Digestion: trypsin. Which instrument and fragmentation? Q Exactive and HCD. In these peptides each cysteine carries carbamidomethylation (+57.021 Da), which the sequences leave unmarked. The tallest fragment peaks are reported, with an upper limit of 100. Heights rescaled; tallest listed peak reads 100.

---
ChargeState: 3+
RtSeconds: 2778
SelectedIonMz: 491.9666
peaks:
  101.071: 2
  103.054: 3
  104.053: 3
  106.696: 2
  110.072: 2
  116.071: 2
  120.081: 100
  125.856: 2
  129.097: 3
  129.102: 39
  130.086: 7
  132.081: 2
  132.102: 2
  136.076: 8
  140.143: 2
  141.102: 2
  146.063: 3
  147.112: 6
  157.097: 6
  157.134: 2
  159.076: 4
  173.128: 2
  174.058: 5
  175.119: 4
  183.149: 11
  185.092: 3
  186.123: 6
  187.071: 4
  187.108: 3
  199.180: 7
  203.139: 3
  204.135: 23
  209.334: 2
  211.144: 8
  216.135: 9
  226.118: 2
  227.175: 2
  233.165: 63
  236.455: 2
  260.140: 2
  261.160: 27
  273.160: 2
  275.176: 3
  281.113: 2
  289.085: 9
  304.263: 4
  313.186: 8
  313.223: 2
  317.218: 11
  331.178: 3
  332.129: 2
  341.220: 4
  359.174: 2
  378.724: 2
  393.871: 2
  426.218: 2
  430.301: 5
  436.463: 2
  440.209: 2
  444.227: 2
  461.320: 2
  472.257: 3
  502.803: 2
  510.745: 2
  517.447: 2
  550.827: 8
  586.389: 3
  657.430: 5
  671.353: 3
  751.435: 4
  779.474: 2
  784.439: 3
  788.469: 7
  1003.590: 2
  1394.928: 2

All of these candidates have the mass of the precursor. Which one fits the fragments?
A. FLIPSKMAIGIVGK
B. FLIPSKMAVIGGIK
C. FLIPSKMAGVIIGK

Candidate C. Totals of matched b and y ions: 8 for A, 8 for B and 10 for C.

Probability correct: 99%
Assigned peaks: imm. M at 104.053, imm. F at 120.081, y1-H2O at 129.102, y1-NH3 at 130.086, y1 at 147.112, internal GV at 157.097, internal IP-CO at 183.149, internal PS at 185.092, y2-H2O at 186.123, y2-NH3 at 187.108, internal LI-CO at 199.180, y2 at 204.135, internal IP at 211.144, internal SK at 216.135, internal LI at 227.175, a2 at 233.165, internal KM at 260.140, b2 at 261.160, internal PSK at 313.186, y3 at 317.218, internal KMA at 331.178, internal AGVI at 341.220, internal MAGV at 359.174, y4 at 430.301, internal PSKM at 444.227, y11++ at 550.827, y6 at 586.389, y7 at 657.430, y8 at 788.469, y10 at 1003.590